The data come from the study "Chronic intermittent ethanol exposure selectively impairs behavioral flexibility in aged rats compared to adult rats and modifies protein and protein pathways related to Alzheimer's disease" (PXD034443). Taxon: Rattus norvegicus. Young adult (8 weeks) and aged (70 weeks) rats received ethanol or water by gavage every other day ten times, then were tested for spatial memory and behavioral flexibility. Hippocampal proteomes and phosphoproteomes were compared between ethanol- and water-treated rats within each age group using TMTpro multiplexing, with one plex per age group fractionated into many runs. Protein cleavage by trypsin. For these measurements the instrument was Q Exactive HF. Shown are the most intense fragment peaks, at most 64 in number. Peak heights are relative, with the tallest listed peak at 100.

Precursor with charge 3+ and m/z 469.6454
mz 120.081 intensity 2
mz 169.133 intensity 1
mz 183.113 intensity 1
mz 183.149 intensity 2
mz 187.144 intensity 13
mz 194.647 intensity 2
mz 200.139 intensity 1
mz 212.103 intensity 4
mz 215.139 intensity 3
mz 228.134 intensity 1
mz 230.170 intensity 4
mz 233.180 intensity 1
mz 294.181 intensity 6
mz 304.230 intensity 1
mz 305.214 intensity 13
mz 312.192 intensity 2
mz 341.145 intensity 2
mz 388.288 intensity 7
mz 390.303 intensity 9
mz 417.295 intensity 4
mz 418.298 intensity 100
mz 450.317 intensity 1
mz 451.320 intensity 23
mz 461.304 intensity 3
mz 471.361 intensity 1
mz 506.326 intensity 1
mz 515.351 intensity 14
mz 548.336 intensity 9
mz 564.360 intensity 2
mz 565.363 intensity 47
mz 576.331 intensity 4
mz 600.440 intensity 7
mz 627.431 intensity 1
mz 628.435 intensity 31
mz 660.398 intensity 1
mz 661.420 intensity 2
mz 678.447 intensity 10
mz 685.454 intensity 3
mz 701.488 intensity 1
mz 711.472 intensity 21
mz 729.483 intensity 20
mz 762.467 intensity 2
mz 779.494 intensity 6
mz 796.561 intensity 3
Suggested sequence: [TMTpro]-LPITLNK[TMTpro], 90% or [TMTpro]-IPLTINK[TMTpro], 5%
The sequence fits with Ile and with Leu.
Modifications: a TMTpro tag on the N-terminus and a TMTpro tag on K7; Calculated mass: 1405.9154 Da; Intensity explained: 86%; Bond coverage: 6 of 6
Assignments (first sequence): 187.144: int. IT-CO, 200.139: int. LN-CO, 215.139: int. IT, 228.134: int. LN, 294.181: int. PIT-H2O, 305.214: whole tag, 312.192: int. PIT, 390.303: a1, 418.298: b1, 451.320: y1, 515.351: b2, 548.336: y2-NH3, 565.363: y2, 600.440: a3, 628.435: b3, 661.420: y3-NH3, 678.447: y3, 701.488: a4, 711.472: b4-H2O, 729.483: b4, 762.467: y4-NH3, 779.494: y4